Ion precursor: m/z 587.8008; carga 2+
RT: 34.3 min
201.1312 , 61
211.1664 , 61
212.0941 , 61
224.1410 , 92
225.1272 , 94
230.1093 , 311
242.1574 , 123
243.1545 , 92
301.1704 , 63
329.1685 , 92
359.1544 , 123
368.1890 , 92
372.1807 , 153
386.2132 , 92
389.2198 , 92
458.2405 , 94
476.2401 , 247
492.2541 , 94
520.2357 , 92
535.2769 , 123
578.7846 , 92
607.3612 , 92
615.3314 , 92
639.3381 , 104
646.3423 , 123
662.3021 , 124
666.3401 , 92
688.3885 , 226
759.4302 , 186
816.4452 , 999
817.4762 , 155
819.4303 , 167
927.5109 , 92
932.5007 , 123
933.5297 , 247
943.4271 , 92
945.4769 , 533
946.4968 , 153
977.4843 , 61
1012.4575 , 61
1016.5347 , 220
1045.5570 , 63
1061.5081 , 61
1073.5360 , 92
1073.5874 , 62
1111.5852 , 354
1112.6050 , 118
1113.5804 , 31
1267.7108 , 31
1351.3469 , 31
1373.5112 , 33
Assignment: TGAEGAVLEEAK (prob. 0.99)
Modified residues: none | Elemental formula: C49H83N13O20 | Theoretical neutral mass: 1173.5877 Da | Precursor error: -0.6 ppm | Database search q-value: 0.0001 | Stretches of unproven order: V7-L8, E9-K12
Peaks accounted for: b3 (230.1093); b4 (359.1544); y4 (476.2401); parent-18^2 (578.7846); y6 (688.3885); y7 (759.4302); y8 (816.4452); y9 (945.4769); y10 (1016.5347); y11 (1073.5360)

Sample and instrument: The biological source of the sample is Oncorhynchus mykiss. Experimental condition: material: posterior intestinal mucosa; treatment: mock exposure (sterile tryptic soya broth); time: 3 days post exposure; extract: FASP tryptic digest. The sample was digested using trypsin. MS used: TripleTOF 5600.